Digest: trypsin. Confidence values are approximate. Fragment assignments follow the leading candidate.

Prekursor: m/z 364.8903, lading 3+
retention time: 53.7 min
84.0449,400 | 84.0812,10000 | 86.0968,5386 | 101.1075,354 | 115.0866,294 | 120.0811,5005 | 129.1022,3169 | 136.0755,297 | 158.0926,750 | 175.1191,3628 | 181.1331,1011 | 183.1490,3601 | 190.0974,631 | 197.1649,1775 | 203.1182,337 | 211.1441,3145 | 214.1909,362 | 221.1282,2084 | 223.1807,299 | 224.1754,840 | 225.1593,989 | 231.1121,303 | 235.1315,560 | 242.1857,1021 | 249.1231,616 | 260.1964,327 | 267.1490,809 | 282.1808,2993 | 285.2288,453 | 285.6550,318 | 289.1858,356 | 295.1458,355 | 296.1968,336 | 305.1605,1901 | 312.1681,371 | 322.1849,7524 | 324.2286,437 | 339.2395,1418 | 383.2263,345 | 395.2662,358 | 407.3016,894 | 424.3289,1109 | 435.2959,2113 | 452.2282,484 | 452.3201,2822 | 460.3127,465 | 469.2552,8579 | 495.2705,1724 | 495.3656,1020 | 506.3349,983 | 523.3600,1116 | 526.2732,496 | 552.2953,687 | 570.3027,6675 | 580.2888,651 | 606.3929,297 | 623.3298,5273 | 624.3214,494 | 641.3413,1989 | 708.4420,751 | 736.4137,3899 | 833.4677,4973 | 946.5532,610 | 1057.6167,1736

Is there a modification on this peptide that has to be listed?
No modification to report.

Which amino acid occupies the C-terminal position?
The residue is arginine (R).

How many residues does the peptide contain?
The peptide is 9 residues long.

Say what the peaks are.
84.0812  immonium K-NH3
86.0968  immonium L/I
101.1075  a1
120.0811  immonium F
158.0926  y1-NH3
175.1191  y1
183.1490  internal LP-CO
211.1441  internal LP
214.1909  a2
221.1282  internal TF-CO
224.1754  b2-H2O
225.1593  b2-NH3
231.1121  internal TF-H2O
235.1315  y3 2+
242.1857  b2
249.1231  internal TF
267.1490  internal FF-CO
282.1808  internal PLA
285.6550  y4 2+
295.1458  internal FF
305.1605  y2-NH3
312.1681  y5-H2O 2+
322.1849  y2
324.2286  internal LPL
339.2395  b3
383.2263  internal PLAT
395.2662  internal LPLA
424.3289  a4
435.2959  b4-NH3
452.2282  y3-NH3
452.3201  b4
469.2552  y3
495.3656  a5
506.3349  b5-NH3
523.3600  b5
552.2953  y4-H2O
570.3027  y4
606.3929  b6-H2O
623.3298  y5-H2O
641.3413  y5
736.4137  y6-H2O
833.4677  y7-H2O
946.5532  y8-H2O

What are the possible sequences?
KLPLATFFR (prob. 0.99)

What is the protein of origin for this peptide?
Probable vacuolar protein sorting-associated protein 16 homolog (SMACR_00085, A0A8S8ZK09), residues 572 to 580.

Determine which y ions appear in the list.
y1, y2, y3, y4 and y5.

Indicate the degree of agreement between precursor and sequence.
Since the calculated m/z is 364.8903, the error works out to -0.1 ppm.

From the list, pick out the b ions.
b2, b3, b4 and b5.